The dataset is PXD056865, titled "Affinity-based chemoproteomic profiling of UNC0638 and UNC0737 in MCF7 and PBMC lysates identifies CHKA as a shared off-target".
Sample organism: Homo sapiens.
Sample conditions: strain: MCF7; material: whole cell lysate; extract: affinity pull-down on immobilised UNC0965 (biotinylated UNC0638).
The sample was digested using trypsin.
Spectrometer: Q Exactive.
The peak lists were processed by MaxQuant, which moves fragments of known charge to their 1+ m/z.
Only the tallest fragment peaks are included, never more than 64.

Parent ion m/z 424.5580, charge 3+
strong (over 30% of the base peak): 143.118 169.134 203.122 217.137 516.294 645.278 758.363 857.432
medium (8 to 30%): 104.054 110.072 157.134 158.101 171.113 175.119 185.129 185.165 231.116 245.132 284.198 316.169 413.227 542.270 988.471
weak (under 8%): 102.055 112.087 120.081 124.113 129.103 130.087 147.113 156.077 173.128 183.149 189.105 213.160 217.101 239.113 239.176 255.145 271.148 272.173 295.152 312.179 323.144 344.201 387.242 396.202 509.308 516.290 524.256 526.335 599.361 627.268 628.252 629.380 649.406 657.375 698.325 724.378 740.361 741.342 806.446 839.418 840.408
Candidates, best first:
#1 VALMVLCETHR, 99%
Modifications: none; Precursor error: -0.3 ppm; Species: Homo sapiens
Annotation:
| m/z | ion |
|---|---|
| 102.055 | immonium E |
| 104.054 | immonium M |
| 110.072 | immonium H |
| 112.087 | immonium R-NH3 |
| 143.118 | a2 |
| 157.134 | AL-CO internal |
| 171.113 | b2 |
| 175.119 | y1 |
| 185.129 | AL internal |
| 185.165 | VL-CO internal |
| 189.105 | LC-CO internal |
| 203.122 | MV-CO internal |
| 213.160 | VL internal |
| 217.101 | LC internal |
| 217.137 | LM-CO internal |
| 231.116 | MV internal |
| 239.113 | TH internal |
| 245.132 | LM internal |
| 284.198 | b3 |
| 295.152 | y2-NH3 |
| 312.179 | y2 |
| 316.169 | ALM internal |
| 323.144 | y5^2+ |
| 344.201 | LMV internal |
| 396.202 | y3-NH3 |
| 413.227 | y3 |
| 524.256 | y4-H2O |
| 542.270 | y4 |
| 627.268 | y5-H2O |
| 628.252 | y5-NH3 |
| 645.278 | y5 |
| 741.342 | y6-NH3 |
| 758.363 | y6 |
| 839.418 | y7-H2O |
| 840.408 | y7-NH3 |
| 857.432 | y7 |
| 988.471 | y8 |